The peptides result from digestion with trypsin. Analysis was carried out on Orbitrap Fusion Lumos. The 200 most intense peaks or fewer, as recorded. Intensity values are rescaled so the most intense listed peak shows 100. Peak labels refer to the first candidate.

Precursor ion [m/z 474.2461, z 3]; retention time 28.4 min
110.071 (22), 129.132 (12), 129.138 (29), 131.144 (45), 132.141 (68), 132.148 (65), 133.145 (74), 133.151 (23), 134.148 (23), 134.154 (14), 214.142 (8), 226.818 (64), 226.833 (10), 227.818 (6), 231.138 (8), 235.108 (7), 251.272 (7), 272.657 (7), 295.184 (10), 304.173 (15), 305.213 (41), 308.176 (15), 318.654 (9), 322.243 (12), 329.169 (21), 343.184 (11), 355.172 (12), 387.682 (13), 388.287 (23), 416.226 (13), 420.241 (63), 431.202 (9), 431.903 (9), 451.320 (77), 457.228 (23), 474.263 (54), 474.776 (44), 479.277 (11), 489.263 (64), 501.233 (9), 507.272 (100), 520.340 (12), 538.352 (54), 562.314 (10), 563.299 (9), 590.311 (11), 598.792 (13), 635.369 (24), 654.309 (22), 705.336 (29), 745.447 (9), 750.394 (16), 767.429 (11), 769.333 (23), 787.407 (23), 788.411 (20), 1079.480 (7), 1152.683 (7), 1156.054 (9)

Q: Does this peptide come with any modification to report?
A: Yes, a TMTpro tag on the N-terminus, oxidation on M3 and a TMTpro tag on K7.

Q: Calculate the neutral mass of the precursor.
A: From (m/z − 1.00728) × 3 we get 1419.716 Da.

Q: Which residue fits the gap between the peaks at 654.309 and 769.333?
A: A gap of 115.024 fits aspartate (D), residue mass 115.027.

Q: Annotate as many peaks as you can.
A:
  451.320 y1
  538.352 y2
  420.241 b1
  507.272 b2
  654.309 b3
  769.333 b4
  520.340 y2-H2O
  635.369 y3-NH3
  750.394 y4-NH3
  489.263 b2-H2O
  590.311 b3-CH4SO
  705.336 b4-CH4SO
  479.277 a2
  305.213 intact tag
  129.132 tag reporter
  129.138 tag reporter
  131.144 tag reporter
  132.141 tag reporter
  132.148 tag reporter
  133.145 tag reporter
  133.151 tag reporter
  134.148 tag reporter
  134.154 tag reporter

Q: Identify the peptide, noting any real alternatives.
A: (tmtpro)-DSM(ox)DNSK(tmtpro) (prob. 0.99)

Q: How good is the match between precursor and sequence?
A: Compared with the calculated m/z (474.2460), the error amounts to +0.3 ppm.

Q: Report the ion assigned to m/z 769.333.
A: m/z 769.333 is assigned as b4, that is, the first 4 residues (DSMD), charge 1+.

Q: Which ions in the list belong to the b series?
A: b1, b2, b3 and b4.

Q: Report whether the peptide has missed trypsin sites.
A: Zero missed sites.